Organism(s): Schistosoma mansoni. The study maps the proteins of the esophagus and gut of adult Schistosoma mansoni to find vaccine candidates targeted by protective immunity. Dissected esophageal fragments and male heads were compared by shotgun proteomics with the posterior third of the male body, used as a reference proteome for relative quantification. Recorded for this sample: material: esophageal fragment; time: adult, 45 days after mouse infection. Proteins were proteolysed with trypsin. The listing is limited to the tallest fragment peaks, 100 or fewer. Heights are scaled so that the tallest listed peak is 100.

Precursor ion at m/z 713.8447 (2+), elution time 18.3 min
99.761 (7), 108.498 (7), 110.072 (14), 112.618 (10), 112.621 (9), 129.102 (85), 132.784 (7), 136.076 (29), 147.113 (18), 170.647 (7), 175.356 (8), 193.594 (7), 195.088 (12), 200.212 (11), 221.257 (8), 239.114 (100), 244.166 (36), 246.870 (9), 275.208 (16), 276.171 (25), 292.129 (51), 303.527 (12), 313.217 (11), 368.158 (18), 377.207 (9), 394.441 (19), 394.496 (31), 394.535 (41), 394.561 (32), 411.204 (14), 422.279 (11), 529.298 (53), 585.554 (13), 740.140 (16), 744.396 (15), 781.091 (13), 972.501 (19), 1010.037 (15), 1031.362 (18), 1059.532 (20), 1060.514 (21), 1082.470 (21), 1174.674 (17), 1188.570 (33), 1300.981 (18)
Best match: THESVENTPTSPK (very high, 99%)
Modified residues: none
Calculated mass: 1425.6736 Da
Mass error: +0.9 ppm
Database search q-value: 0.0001
Observed mass: 1425.675 Da
Order taken from the database: T1-H2, V5-E6, N7-T8, P9-S11
Interpreted peaks: 239.114 b2+; 129.102 y1-H2O+; 529.298 y5+; 244.166 y2+; 1188.570 y11+; 1059.532 y10+; 972.501 y9+; 147.113 y1+; 368.158 b3+; 744.396 y7+; 110.072 Imm-H